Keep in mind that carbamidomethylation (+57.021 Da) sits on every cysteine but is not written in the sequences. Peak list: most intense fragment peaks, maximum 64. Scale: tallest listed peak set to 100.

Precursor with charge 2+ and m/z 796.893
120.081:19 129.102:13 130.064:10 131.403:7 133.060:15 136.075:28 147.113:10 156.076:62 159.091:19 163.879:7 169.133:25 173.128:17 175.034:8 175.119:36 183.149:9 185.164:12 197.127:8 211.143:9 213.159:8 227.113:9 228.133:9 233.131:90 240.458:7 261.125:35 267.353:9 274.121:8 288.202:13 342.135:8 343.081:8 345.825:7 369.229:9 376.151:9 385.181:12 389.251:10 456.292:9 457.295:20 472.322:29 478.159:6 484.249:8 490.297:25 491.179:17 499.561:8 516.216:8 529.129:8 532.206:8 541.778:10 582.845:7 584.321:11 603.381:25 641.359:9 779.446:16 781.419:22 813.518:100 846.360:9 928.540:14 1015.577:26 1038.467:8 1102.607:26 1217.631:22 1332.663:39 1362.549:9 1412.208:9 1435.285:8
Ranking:
1. M[+15.9949]LDDSSDPILTTIR | secure, 99%
Molecular formula: C66H113N17O26S; Theoretical neutral mass: 1591.7763 Da; Intensity explained: 47%; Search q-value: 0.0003; Measured neutral mass: 1591.771 Da; Residues the ladder does not order: M1-L2, P8-I9
Interpreted peaks: 175.119 is y1; 288.202 is y2; 389.251 is y3; 490.297 is y4; 603.381 is y5; 813.518 is y7; 928.540 is y8; 1015.577 is y9; 1102.607 is y10; 1217.631 is y11; 1332.663 is y12; 261.125 is b2; 376.151 is b3; 491.179 is b4; 197.127 is b2-CH4SO; 233.131 is a2; 183.149 is internal PI-CO; 211.143 is internal PI

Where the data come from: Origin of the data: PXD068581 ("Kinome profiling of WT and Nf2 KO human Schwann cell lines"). Organism of origin: Homo sapiens. Digest: trypsin. The measurements used Q Exactive HF as the mass spectrometer and HCD for fragmentation.